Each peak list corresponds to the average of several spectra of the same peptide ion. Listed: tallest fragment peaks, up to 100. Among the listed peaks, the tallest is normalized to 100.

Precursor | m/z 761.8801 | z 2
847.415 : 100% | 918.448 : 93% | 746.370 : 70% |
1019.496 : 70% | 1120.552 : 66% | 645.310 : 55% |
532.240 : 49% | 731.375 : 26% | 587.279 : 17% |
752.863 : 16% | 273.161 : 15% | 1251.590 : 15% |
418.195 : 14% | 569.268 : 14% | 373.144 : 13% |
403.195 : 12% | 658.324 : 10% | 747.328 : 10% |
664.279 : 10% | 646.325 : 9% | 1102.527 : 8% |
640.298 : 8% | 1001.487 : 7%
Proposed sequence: SAIMTTATTLNNER - almost certain, 99%
PTMs: none; Calculated monoisotopic mass: 1521.7457 Da; Explained intensity: 85%; Bond coverage: 9 of 13
Annotation: [(403.195, "b4"), (418.195, "y3"), (532.240, "y4"), (587.279, "b6-H2O"), (645.310, "y5"), (658.324, "b7-H2O"), (746.370, "y6"), (752.863, "p-H2O++"), (847.415, "y7"), (918.448, "y8"), (1001.487, "y9-H2O"), (1019.496, "y9"), (1102.527, "y10-H2O"), (1120.552, "y10"), (1251.590, "y11")]

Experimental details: Taxon: Zea mays. Fragmentation technique: CID.